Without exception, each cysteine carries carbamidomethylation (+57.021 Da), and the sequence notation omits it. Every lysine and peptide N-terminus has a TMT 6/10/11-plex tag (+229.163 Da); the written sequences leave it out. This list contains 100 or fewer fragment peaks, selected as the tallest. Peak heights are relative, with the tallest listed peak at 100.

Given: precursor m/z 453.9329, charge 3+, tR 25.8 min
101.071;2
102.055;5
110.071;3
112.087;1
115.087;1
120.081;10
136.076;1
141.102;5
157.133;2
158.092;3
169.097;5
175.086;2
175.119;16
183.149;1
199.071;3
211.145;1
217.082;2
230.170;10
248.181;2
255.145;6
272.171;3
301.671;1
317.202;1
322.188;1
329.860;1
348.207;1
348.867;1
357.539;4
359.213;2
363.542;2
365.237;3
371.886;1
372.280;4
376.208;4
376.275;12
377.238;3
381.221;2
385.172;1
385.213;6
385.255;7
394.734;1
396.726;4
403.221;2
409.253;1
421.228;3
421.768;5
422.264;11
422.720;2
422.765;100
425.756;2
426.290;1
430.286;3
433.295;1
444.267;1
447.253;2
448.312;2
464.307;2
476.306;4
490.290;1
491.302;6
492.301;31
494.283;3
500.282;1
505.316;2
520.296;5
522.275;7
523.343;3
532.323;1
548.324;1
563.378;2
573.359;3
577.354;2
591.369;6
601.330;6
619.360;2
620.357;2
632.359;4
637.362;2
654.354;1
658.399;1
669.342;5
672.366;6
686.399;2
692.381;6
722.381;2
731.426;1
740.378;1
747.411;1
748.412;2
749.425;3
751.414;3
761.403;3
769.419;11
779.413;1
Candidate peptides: {"VYVPATDIPR": "99%"}
PTMs: only the fixed ones; Elemental formula: C60[13C]4H103N14[15N]O17; Theoretical neutral mass: 1358.7761 Da; Precursor error: +0.6 ppm; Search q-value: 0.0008; Organism: Oceanidesulfovibrio marinus; Precursor neutral mass: 1358.777 Da; Residues whose order the peaks leave open: V1-Y2
Assigned peaks:
112.087 → imm R-NH3
136.076 → imm Y
158.092 → y1-NH3
175.119 → y1
230.170 → whole tag
255.145 → y2-NH3
272.171 → y2
376.208 → y7-H2O++
385.172 → int(PATD)
385.213 → y7++
385.255 → y3
464.307 → a2
492.301 → b2
500.282 → y4
563.378 → a3
573.359 → b3-H2O
591.369 → b3
601.330 → y5
654.354 → y6-H2O
672.366 → y6
751.414 → y7-H2O
769.419 → y7

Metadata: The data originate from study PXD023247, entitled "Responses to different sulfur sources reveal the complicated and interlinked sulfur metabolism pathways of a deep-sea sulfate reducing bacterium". The specimen is from Oceanidesulfovibrio marinus. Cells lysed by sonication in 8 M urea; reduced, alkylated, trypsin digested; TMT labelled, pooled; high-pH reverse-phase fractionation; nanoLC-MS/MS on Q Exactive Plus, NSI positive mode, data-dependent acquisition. The sample: run type: fraction series; strain: CS1; material: cells. Proteolysis was carried out with trypsin. The mass spectrometer used was Q Exactive Plus, with HCD as the fragmentation method.